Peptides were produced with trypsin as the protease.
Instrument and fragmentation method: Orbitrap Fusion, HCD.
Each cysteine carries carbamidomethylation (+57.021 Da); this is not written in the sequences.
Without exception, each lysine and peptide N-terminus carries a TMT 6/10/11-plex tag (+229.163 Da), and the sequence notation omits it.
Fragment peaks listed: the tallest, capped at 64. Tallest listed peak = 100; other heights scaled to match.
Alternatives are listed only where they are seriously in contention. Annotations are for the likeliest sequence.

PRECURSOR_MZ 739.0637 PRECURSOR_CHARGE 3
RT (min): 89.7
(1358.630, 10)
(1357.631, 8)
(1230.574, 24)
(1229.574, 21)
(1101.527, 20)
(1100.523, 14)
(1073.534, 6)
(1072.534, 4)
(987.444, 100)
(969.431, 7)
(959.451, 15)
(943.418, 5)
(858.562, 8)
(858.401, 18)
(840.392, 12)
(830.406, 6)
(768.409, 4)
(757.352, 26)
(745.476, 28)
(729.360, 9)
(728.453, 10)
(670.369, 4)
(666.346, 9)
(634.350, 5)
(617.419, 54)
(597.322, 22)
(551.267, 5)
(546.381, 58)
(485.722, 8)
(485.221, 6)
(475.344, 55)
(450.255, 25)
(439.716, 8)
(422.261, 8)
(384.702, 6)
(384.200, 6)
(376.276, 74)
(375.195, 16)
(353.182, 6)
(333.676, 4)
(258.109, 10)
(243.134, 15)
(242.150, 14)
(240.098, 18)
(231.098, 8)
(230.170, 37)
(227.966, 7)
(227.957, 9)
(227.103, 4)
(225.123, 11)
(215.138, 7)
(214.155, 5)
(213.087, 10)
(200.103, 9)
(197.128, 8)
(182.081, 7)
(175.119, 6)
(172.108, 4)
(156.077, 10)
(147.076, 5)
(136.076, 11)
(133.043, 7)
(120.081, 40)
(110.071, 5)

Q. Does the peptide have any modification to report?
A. Negative.

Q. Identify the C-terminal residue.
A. That is lysine (K).

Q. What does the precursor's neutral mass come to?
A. (m/z − 1.00728) × 3 = 2214.169 Da.

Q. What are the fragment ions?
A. y(1) +K 376.276, y(2) +V 475.344, y(3) +A 546.381, y(4) +A 617.419, y(5) +Q 745.476, y(6) +L 858.562, b(2) +GY 450.255, b(3) +F 597.322, b(4) +C 757.352, b(5) +T 858.401, b(6) +E 987.444, b(7) +I 1100.523, b(8) +E 1229.574, b(9) +Q 1357.631, y(5)-NH3 728.453, b(5)-H2O 840.392, b(6)-H2O 969.431, a(2) 422.261, a(4) 729.360, a(5) 830.406, a(6) 959.451, a(7) 1072.534, QA-CO internal 172.108, QA internal 200.103, TE-H2O internal 213.087, QL-CO internal 214.155, EI-CO internal 215.138, EI-H2O internal 225.123, TE internal 231.098, EQ-H2O internal 240.098, QL internal 242.150, EI internal 243.134, EQ internal 258.109, immonium F 120.081, immonium C(cam) 133.043, immonium Y 136.076, whole tag 230.170, b(8) iso1 1230.574, b(9) iso1 1358.630

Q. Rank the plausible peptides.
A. GYFCTEIEQLQAAVK (very high, 99%)

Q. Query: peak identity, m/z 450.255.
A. m/z 450.255 = b(2); the first 2 residues (GY), charge 1+.

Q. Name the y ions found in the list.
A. y1, y2, y3, y4, y5 and y6.